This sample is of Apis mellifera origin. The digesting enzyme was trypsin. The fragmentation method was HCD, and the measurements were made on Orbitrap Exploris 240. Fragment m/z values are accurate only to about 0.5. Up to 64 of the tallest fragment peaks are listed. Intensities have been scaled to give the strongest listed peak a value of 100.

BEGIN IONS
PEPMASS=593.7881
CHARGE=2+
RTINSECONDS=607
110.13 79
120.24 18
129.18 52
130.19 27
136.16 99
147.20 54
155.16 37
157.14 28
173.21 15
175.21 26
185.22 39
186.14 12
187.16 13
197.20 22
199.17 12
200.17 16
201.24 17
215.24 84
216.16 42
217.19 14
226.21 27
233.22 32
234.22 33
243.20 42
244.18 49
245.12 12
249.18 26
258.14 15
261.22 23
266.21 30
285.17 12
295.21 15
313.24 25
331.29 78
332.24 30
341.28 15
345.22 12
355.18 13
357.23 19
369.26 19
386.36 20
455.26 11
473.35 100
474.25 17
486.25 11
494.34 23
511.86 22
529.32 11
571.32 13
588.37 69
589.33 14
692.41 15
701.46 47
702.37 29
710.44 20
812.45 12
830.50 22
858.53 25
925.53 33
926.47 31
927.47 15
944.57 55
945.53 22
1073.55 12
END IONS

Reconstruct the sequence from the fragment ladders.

The neutral mass is 1185.562 Da for the 2+ precursor at m/z 593.7881.

The y series goes from the C-terminus, and its starting value is water plus a proton (19.018):
y1 175.21: +156.19 = R
y3 386.36: +211.15 = tentatively N + P, order unknown
y4 473.35: +86.99 = S
y5 588.37: +115.02 = D
y6 701.46: +113.09 = L/I
y7 830.50: +129.04 = E
y8 944.57: +114.07 = N
y9 1073.55: +128.98 = E
Going from the last y ion to the whole peptide (MH+): 113.02 = L/I

b series from the N-terminal end, starting value H+ (1.007):
b2 243.20: +242.19 = tentatively E + L/I, or K/Q + N, order unknown
b3 357.23: +114.03 = N
b4 486.25: +129.02 = E

Combined: LENELDS[gap 211.15]R. These steps give only the mass of each gap. L stands for leucine or isoleucine, which have the same mass.

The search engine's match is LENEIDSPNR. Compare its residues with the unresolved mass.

211.15 Da is PN, whose residues add up to 211.096.
The whole peptide comes to 1185.563 Da, against 1185.562 measured.

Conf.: 0.99
What each peak is: 175.21: y1, 386.36: y3, 473.35: y4, 588.37: y5, 701.46: y6, 830.50: y7, 944.57: y8, 1073.55: y9, 243.20: b2, 357.23: b3, 486.25: b4, 157.14: y1-H2O, 369.26: y3-NH3, 812.45: y7-H2O, 215.24: a2, 474.25: y4 iso1, 589.33: y5 iso1, 945.53: y8 iso1